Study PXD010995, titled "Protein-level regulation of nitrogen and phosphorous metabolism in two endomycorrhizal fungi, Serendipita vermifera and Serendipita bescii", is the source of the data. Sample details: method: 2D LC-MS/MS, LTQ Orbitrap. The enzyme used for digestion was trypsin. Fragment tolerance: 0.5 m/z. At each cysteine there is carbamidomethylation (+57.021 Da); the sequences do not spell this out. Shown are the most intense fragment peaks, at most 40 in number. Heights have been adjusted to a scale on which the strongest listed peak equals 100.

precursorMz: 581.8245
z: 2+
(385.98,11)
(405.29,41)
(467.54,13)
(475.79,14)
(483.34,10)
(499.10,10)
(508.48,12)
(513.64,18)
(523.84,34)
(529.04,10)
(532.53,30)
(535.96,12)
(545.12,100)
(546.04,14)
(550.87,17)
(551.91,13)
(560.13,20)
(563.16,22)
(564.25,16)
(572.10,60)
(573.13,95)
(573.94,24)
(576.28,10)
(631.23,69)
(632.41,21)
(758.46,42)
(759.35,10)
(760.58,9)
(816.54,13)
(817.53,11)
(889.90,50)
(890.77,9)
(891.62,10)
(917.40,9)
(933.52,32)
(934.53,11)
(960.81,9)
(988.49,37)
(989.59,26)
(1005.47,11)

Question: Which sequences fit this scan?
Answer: VLYRPEMVR (95%)

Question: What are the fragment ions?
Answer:
- p-H2O^2+, 573.13
- y5, 631.23
- b6, 758.46
- y3, 405.29
- b8, 988.49
- y8^2+ or b4, 532.53
- b8 isotope, 989.59
- y5 isotope, 632.41
- y7^2+, 475.79
- b6 isotope, 759.35